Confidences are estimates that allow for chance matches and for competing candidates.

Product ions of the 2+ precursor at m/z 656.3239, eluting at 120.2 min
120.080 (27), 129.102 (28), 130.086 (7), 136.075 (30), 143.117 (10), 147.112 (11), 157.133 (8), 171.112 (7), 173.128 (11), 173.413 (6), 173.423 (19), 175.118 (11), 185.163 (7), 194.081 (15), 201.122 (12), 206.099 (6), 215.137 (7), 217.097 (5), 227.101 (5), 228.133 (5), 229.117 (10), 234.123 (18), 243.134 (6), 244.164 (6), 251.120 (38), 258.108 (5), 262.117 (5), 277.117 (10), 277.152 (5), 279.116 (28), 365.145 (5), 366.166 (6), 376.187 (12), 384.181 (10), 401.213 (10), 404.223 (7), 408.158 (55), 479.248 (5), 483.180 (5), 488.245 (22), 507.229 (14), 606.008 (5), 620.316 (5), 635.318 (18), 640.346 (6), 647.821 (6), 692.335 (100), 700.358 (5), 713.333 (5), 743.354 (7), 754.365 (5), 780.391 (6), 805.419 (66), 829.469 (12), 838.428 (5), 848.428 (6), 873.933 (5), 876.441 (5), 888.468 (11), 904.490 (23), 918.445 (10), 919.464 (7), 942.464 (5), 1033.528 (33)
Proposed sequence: MFEVLGFSPER
Probability: 99%
Alternative assignments: none in contention
Molecular formula: C60H90N14O17S; Mass error: +0.3 ppm; Share of listed intensity explained: 59%; Bonds covered: 8 of 10; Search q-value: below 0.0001; Species: Enterocloster citroniae; Order taken from the database: M1-F2, P9-E10
Annotation:
immonium F: 120.08
internal-LG-CO: 143.12
internal-LG: 171.11
y1: 175.12
internal-EV-CO: 201.12
internal-PE: 227.10
internal-EV: 229.12
a2: 251.12
internal-FE: 277.12
b2: 279.12
internal-FEV: 376.19
y3: 401.21
b3: 408.16
y4: 488.25
b4: 507.23
b5: 620.32
y5: 635.32
y6: 692.34
y7: 805.42
y8: 904.49
y9: 1033.53

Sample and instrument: Sample conditions: material: cell lysate; treatment: vehicle (DMSO); time: 4 h. Proteins were cut into peptides with trypsin. Tandem mass spectra were obtained on Orbitrap Fusion.